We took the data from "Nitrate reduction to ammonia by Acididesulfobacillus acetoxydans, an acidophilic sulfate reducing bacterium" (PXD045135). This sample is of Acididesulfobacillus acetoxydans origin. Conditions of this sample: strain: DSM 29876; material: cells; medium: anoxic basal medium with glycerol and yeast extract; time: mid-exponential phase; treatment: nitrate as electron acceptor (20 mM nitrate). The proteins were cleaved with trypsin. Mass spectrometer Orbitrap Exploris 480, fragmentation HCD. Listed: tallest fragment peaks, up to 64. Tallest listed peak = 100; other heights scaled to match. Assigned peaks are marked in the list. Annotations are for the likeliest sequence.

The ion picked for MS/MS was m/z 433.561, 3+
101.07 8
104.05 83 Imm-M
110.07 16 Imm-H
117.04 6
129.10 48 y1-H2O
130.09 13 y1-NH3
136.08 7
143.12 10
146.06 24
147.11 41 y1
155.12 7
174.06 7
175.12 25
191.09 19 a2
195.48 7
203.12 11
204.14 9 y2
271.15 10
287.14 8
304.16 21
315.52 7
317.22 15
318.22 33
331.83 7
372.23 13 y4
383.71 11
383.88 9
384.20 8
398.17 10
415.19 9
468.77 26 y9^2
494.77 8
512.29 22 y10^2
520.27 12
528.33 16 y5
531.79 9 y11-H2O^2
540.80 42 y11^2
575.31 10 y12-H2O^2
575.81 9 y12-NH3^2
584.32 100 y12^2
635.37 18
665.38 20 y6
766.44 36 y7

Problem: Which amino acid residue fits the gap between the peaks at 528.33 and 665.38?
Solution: For a gap of 137.05, the match is histidine (H), with residue mass 137.06.

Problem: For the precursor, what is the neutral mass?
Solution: Take the m/z, subtract 1.00728, multiply what remains by 3, and you get 1297.661 Da.

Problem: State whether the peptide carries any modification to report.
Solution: No.

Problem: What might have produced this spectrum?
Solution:
- MSGSGLTHRPAGK (prob. 99%)

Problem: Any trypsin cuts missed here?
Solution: No, none.